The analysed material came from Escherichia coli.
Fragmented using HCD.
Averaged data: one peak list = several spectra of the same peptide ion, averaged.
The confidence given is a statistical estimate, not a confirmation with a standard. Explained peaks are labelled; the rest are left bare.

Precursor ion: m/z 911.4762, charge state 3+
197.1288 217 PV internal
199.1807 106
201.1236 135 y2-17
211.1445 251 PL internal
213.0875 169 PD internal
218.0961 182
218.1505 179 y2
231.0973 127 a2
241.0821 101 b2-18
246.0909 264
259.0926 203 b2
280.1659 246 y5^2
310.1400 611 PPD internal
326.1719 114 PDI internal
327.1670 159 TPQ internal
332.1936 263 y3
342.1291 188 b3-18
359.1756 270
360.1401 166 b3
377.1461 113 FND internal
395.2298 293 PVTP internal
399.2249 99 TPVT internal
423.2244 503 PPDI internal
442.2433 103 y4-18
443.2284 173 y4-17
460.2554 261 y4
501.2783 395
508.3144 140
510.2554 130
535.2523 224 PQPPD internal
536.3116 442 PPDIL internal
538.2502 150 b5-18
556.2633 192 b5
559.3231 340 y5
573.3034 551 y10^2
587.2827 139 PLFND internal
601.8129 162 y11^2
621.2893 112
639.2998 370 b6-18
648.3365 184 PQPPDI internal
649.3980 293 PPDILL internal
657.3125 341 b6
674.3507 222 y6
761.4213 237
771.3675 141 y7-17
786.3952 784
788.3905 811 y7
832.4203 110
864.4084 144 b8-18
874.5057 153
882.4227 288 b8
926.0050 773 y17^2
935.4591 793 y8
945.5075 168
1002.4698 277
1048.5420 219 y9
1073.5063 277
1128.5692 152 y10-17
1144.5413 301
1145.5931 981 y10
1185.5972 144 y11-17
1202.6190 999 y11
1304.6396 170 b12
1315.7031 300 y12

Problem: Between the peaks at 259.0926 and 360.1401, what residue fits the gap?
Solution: That is a gap of 101.0475, so it matches threonine (T) (residue mass 101.0477).

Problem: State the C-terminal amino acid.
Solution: It is lysine (K).

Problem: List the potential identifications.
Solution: EETPVTPQPPDILLGPLFNDVQNAK, probability 0.99

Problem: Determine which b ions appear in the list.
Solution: b2, b3, b5, b6, b8 and b12.

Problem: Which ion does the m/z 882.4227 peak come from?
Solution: The ion observed at m/z 882.4227 is b8. It represents the first 8 residues (EETPVTPQ), charge 1+.

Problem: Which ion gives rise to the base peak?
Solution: The m/z 1202.6190 peak is y11, meaning the last 11 residues (GPLFNDVQNAK), charge 1+.